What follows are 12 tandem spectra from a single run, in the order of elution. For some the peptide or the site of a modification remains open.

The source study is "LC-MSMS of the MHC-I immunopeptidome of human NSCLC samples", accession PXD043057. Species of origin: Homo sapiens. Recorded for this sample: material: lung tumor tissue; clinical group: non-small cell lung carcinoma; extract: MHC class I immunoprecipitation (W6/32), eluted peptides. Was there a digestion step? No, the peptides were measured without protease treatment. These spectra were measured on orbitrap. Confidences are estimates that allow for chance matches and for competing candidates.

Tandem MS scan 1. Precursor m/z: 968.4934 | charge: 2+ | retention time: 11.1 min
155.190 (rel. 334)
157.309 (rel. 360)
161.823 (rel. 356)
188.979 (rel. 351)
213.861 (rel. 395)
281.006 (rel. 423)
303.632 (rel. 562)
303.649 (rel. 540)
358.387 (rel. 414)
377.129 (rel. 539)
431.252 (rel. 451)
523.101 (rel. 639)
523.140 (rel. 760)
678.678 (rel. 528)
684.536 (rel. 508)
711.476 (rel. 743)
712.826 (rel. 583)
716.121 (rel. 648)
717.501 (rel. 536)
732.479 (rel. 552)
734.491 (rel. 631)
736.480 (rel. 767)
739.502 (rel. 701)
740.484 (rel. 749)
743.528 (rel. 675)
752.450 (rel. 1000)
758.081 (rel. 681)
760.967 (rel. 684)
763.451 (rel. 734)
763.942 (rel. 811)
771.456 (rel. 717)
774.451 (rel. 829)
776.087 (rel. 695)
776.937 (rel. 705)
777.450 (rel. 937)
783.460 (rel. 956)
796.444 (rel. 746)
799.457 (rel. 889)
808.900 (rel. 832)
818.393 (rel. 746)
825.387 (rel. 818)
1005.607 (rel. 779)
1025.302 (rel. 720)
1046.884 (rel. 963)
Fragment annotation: no assignments
Candidate: no peptide assigned

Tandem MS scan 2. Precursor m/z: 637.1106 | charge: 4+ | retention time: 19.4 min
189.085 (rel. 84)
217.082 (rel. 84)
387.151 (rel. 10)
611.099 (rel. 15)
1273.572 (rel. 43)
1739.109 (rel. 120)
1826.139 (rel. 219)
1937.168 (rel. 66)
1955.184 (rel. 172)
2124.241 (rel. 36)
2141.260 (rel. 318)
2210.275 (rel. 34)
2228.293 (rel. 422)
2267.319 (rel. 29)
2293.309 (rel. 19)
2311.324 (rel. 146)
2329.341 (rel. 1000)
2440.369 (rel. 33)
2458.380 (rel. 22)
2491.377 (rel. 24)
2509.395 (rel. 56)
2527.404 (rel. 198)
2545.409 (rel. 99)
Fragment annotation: no assignments
Candidate: unknown

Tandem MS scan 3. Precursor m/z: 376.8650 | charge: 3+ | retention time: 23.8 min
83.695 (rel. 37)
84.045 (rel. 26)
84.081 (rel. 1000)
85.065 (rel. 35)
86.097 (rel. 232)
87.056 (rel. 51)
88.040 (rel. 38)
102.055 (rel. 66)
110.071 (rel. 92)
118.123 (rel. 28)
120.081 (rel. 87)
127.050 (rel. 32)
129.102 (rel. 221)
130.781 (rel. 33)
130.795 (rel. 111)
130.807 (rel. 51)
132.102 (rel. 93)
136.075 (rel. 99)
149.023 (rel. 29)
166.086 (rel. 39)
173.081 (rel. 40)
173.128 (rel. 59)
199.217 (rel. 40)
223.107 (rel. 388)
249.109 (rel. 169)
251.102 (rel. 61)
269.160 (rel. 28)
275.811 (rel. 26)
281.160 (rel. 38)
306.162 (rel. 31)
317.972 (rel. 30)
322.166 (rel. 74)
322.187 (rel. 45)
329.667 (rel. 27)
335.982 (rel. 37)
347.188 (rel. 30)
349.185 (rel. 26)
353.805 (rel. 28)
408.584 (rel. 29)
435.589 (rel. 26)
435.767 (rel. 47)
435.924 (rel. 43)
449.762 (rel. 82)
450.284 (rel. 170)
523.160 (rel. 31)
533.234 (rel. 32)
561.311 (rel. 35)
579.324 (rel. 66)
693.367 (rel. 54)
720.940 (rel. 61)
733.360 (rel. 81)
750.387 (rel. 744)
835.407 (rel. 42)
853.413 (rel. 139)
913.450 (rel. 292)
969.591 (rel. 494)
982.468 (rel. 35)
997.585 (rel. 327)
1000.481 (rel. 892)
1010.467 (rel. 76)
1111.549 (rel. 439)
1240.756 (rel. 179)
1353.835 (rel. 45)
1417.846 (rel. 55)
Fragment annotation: 166.086 is y1, 322.187 is y2, 450.284 is y3, 579.324 is y4, 693.367 is y5, 347.188 is y5^2+, 750.387 is y6, 913.450 is y7, 1000.481 is y8, 561.311 is y4-H2O, 281.160 is y4-H2O^2+, 733.360 is y6-NH3, 982.468 is y8-H2O, 533.234 is b5-NH3, 84.045 is imm E-H2O, 84.081 is imm K-NH3, 87.056 is imm N, 102.055 is imm E, 120.081 is imm F, 136.075 is imm Y
Candidate: KSYGNEKRF, secure, 99%
Error: +0.7 ppm

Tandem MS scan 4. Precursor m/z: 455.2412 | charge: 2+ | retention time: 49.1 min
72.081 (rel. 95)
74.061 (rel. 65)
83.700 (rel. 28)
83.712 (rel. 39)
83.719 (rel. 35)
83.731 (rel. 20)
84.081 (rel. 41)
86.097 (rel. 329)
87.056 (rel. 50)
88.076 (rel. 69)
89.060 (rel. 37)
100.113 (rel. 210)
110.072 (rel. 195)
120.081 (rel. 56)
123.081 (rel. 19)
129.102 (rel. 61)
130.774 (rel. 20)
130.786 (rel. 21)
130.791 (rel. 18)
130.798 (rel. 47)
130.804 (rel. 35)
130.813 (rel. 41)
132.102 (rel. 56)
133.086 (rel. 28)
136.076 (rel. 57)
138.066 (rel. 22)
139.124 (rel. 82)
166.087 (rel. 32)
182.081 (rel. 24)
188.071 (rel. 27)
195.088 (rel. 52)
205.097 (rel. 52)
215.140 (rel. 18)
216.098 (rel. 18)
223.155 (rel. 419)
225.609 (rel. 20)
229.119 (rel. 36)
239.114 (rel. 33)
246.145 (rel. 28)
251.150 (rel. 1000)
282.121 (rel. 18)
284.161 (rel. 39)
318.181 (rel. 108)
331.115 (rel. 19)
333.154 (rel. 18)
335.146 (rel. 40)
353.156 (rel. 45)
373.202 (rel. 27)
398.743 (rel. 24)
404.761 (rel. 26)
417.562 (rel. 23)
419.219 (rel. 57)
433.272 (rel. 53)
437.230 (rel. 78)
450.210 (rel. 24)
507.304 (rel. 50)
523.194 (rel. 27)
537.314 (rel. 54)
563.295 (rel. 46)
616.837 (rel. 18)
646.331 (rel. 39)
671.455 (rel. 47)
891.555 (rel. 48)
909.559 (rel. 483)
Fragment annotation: 132.102 is y1, 246.145 is y2, 195.088 is b2, 282.121 is b3, 353.156 is b4, 450.210 is b5, 225.609 is b5^2+, 563.295 is b6, 229.119 is y2-NH3, 335.146 is b4-H2O, 646.331 is b7-H2O, 74.061 is imm T, 86.097 is imm L/I, 87.056 is imm N, 110.072 is imm H
Candidate: GHSAPLTNI, probable, 95%
Error: -4.1 ppm
Protein match: WD repeat-containing protein 36 (WDR36, Q8NI36)
Position in protein: 321-329

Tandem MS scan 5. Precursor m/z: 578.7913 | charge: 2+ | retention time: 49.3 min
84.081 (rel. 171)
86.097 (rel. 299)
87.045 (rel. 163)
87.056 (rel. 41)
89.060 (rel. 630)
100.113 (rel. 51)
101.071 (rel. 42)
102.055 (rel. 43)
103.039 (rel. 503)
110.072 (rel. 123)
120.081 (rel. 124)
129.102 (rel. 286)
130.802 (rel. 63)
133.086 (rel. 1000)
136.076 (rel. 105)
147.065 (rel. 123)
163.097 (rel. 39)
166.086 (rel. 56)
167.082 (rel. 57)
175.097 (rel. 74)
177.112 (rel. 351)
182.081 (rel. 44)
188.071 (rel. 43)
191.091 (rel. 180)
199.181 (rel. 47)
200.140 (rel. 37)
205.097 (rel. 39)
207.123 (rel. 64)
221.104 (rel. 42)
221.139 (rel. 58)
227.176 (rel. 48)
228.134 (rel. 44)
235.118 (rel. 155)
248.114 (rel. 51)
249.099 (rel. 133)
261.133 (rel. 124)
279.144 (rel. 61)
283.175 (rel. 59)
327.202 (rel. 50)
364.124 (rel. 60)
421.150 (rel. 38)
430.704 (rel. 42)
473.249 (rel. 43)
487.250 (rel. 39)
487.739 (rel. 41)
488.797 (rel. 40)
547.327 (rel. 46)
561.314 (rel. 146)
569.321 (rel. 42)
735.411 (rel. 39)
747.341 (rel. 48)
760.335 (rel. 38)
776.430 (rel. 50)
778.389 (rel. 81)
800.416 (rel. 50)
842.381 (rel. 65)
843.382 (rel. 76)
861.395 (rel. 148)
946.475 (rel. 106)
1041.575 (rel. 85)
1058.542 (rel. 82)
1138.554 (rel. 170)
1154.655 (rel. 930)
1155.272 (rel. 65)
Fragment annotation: 166.086 is y1, 776.430 is y7, 248.114 is b2-H2O, 249.099 is b2-NH3, 364.124 is b3-NH3, 421.150 is b4-NH3, 747.341 is b7-NH3, 861.395 is b8-NH3, 430.704 is b8-H2O^2+, 487.250 is b9-H2O^2+, 487.739 is b9-NH3^2+, 101.071 is a1, 84.081 is imm K-NH3, 86.097 is imm L/I, 87.056 is imm N, 110.072 is imm H, 120.081 is imm F
Candidate: QHDGPTKNLF, uncertain, 60%

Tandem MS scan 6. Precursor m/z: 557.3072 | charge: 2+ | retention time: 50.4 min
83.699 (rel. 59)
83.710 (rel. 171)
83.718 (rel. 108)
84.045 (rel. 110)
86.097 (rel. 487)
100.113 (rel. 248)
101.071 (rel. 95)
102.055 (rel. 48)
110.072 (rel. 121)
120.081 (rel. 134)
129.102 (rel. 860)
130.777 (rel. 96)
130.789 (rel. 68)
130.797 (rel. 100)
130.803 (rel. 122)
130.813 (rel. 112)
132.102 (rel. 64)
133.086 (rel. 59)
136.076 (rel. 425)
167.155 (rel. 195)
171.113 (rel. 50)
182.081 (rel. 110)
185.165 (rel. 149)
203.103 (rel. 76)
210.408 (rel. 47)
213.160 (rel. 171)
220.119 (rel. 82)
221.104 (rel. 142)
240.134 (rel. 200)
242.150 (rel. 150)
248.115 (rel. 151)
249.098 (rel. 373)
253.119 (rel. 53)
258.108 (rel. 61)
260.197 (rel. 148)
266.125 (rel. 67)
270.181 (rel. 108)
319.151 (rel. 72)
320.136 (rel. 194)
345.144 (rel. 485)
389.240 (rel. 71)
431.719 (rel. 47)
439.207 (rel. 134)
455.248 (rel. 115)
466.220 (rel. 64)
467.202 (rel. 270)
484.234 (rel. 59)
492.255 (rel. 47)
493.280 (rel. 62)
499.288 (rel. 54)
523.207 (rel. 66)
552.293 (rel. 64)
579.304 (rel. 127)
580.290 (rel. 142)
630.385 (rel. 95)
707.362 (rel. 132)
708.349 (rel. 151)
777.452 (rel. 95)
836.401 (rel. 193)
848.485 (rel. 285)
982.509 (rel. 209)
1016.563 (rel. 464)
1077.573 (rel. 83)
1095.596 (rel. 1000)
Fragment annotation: 132.102 is y1, 260.197 is y2, 389.240 is y3, 630.385 is y5, 777.452 is y6, 848.485 is y7, 493.280 is y8^2+, 266.125 is b2, 484.234 is b4, 982.509 is b8, 499.288 is y4-H2O, 248.115 is b2-H2O, 249.098 is b2-NH3, 319.151 is b3-H2O, 320.136 is b3-NH3, 466.220 is b4-H2O, 467.202 is b4-NH3, 579.304 is b5-H2O, 580.290 is b5-NH3, 707.362 is b6-H2O, 708.349 is b6-NH3, 836.401 is b7-H2O, 101.071 is a1, 84.045 is imm E-H2O, 86.097 is imm L/I, 102.055 is imm E, 110.072 is imm H, 120.081 is imm F
Candidate: QHAFIQEKI, secure, 99%
Error: +1.8 ppm
Protein match: Serine/threonine-protein kinase PRP4 homolog (PRP4K, Q13523)
Position in protein: 999-1007

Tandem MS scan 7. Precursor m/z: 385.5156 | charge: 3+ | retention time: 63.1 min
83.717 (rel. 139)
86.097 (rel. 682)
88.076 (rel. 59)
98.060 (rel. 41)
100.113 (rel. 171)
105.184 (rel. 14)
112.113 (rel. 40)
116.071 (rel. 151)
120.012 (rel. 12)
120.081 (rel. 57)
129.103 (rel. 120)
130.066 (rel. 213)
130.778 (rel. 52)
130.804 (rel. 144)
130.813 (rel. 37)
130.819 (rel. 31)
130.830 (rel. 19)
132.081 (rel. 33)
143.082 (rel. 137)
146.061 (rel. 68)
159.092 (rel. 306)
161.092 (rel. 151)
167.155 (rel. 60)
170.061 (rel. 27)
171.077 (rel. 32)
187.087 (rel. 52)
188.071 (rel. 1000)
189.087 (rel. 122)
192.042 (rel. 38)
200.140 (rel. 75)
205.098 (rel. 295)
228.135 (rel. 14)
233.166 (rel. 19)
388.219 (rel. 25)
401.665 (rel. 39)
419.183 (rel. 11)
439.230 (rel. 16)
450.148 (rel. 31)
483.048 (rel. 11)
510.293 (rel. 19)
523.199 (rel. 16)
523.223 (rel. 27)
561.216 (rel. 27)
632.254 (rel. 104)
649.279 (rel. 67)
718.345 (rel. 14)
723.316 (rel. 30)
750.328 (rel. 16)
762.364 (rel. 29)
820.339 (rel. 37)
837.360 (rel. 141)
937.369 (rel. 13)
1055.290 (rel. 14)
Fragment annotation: no assignments
Candidate: not identified

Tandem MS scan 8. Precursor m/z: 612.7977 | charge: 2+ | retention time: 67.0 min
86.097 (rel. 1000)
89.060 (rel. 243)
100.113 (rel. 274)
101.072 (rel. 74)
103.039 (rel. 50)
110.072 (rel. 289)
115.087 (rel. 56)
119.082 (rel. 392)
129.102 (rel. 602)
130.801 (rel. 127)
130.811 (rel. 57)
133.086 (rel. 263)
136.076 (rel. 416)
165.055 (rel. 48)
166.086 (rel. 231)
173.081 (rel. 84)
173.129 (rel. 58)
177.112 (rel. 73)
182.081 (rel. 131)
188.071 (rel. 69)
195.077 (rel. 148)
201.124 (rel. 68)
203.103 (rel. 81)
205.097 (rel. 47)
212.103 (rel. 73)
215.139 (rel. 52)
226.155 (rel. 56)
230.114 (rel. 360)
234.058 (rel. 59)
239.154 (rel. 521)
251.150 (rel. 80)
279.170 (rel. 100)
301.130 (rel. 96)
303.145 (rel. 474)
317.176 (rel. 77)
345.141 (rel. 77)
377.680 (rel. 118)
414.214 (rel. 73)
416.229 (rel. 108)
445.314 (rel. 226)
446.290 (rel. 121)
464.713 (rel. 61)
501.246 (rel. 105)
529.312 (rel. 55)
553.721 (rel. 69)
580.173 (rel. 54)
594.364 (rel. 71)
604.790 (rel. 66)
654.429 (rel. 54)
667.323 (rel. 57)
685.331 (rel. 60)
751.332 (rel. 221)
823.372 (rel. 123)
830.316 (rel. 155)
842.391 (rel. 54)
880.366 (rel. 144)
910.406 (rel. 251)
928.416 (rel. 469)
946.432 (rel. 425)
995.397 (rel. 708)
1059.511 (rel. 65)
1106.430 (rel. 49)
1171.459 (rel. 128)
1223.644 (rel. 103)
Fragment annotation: 166.086 is y1, 279.170 is y2, 301.130 is b2, 414.214 is b3, 501.246 is b4, 685.331 is b6, 946.432 is b9, 1059.511 is b10, 667.323 is b6-H2O, 377.680 is b7-H2O^2+, 928.416 is b9-H2O, 464.713 is b9-H2O^2+, 86.097 is imm L/I, 110.072 is imm H, 136.076 is imm Y
Candidate: YHISPSSSSLF, secure, 99%
Error: -1.1 ppm
Protein match: Laminin subunit alpha-5 (LAMA5, O15230)
Position in protein: 1409-1419

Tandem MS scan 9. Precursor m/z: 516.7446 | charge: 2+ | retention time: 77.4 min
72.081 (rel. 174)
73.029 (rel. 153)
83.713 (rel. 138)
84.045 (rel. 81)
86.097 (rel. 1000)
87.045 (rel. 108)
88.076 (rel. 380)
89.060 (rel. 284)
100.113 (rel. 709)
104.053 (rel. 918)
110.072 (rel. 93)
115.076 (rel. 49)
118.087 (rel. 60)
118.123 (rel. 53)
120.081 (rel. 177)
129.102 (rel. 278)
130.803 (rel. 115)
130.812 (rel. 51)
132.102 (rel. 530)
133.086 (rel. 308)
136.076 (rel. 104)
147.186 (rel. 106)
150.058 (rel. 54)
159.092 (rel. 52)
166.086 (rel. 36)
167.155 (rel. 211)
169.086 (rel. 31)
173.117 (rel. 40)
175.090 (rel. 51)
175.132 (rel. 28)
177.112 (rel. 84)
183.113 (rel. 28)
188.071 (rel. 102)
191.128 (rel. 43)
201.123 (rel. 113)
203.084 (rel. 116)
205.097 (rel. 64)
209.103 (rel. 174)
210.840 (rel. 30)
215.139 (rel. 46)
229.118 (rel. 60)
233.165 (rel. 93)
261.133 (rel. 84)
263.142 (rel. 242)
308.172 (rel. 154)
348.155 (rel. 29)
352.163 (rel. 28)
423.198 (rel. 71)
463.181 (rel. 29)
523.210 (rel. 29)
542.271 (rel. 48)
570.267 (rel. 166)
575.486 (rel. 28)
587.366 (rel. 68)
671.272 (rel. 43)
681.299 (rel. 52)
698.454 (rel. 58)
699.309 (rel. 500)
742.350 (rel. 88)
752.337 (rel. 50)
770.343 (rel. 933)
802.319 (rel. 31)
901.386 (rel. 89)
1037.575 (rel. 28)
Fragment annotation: 132.102 is y1, 263.142 is y2, 209.103 is b2, 308.172 is b3, 423.198 is b4, 570.267 is b5, 699.309 is b6, 770.343 is b7, 901.386 is b8, 681.299 is b6-H2O, 752.337 is b7-H2O, 542.271 is a5, 742.350 is a7, 175.090 is int AM-CO, 203.084 is int AM, 348.155 is int FEA, 352.163 is int HVD, 463.181 is int DFEA, 72.081 is imm V, 84.045 is imm E-H2O, 86.097 is imm L/I, 104.053 is imm M, 110.072 is imm H, 120.081 is imm F
Candidate: AHVDFEAML, secure, 99%
Error: +0.0 ppm
Protein match: Splicing factor YJU2 (YJU2, Q9BW85)
Position in protein: 165-173

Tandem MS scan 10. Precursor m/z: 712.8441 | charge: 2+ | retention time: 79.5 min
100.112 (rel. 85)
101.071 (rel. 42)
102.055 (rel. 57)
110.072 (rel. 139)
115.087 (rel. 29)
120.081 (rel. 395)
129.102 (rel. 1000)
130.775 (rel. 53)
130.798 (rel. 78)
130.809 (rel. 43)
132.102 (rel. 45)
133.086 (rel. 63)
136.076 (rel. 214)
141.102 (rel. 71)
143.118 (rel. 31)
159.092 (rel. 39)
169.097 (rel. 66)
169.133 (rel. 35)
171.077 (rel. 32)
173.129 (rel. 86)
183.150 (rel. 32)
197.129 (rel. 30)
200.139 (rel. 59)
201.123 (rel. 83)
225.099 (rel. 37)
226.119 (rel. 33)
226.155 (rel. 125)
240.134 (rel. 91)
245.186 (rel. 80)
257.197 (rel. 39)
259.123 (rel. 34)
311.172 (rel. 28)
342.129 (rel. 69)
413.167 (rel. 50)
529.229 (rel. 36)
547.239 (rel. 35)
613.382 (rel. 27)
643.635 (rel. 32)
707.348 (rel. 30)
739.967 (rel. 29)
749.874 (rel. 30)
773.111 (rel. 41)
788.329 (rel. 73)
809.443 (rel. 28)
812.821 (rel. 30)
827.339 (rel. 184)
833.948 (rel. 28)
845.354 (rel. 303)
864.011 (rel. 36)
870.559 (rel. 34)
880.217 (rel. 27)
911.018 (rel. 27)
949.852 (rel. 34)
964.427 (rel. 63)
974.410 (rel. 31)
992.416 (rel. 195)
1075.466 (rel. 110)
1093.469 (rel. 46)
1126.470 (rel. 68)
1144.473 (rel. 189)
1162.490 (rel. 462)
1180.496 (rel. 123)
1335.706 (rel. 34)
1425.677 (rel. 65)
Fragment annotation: 132.102 is y1, 245.186 is y2, 225.099 is b2, 788.329 is b9, 845.354 is b10, 992.416 is b11, 1093.469 is b12, 547.239 is b12^2+, 1180.496 is b13, 827.339 is b10-H2O, 974.410 is b11-H2O, 1075.466 is b12-H2O, 1162.490 is b13-H2O, 964.427 is a11, 110.072 is imm H, 120.081 is imm F
Candidate: HSFGGGTGSGFTSLL, secure, 99%
Error: +0.3 ppm

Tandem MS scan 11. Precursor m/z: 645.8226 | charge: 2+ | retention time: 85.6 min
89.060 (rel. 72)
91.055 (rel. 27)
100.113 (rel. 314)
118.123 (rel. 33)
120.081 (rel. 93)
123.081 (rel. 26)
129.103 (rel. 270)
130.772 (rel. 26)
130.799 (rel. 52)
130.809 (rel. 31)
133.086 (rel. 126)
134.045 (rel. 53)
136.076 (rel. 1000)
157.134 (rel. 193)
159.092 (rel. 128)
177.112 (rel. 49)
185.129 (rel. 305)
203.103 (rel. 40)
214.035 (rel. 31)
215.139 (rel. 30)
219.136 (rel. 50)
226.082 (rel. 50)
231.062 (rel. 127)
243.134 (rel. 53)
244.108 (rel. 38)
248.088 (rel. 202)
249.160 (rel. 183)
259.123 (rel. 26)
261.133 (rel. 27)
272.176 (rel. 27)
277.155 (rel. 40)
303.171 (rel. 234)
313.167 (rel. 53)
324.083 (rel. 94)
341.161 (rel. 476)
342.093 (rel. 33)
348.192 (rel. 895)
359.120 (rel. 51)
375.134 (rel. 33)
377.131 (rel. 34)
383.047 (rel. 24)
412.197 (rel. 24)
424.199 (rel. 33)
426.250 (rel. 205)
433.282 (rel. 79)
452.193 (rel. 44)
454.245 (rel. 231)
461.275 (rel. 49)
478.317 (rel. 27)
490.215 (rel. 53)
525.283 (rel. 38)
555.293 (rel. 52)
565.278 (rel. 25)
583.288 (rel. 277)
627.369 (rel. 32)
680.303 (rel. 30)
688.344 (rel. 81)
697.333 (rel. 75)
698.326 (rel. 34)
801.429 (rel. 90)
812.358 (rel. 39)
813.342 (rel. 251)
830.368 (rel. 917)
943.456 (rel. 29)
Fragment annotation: 134.045 is y1, 248.088 is y2, 377.131 is y3, 490.215 is y4, 830.368 is y7, 943.456 is y8, 185.129 is b2, 348.192 is b3, 461.275 is b4, 801.429 is b7, 231.062 is y2-NH3, 359.120 is y3-H2O, 812.358 is y7-H2O, 813.342 is y7-NH3, 157.134 is a2, 433.282 is a4, 215.139 is int IE-CO, 243.134 is int IE, 244.108 is int GW, 249.160 is int LY-CO, 277.155 is int LY, 341.161 is int PGW, 454.245 is int IPGW, 583.288 is int PGWIE, 697.333 is int PGWIEN, 136.076 is imm Y, 159.092 is imm W
Candidate: ALYIPGWIEND, secure, 99%
Error: +1.1 ppm
Protein match: Calcium-activated chloride channel regulator 1 (CLCA1, A8K7I4)
Position in protein: 695-705

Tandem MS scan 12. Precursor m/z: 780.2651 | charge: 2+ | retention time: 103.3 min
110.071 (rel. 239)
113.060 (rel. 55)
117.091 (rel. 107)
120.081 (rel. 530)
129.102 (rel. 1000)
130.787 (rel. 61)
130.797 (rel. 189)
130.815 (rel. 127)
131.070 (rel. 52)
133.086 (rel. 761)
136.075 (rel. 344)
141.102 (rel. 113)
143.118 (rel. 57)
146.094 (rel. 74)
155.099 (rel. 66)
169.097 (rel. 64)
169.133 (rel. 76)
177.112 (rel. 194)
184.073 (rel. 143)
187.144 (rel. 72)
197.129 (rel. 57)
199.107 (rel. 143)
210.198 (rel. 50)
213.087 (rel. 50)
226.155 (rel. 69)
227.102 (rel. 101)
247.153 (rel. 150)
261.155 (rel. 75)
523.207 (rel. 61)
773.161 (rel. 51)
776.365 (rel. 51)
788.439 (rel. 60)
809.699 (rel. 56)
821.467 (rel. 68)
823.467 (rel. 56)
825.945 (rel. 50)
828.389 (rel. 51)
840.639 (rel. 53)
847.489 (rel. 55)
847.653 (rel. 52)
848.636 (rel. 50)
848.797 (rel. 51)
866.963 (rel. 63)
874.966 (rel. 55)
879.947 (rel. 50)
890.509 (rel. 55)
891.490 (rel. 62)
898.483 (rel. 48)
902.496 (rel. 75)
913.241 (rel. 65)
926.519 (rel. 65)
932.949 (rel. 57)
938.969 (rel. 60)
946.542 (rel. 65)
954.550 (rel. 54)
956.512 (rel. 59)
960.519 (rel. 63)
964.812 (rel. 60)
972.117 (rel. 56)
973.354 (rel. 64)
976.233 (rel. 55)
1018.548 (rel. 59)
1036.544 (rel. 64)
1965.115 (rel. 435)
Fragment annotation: no assignments
Candidate: not identified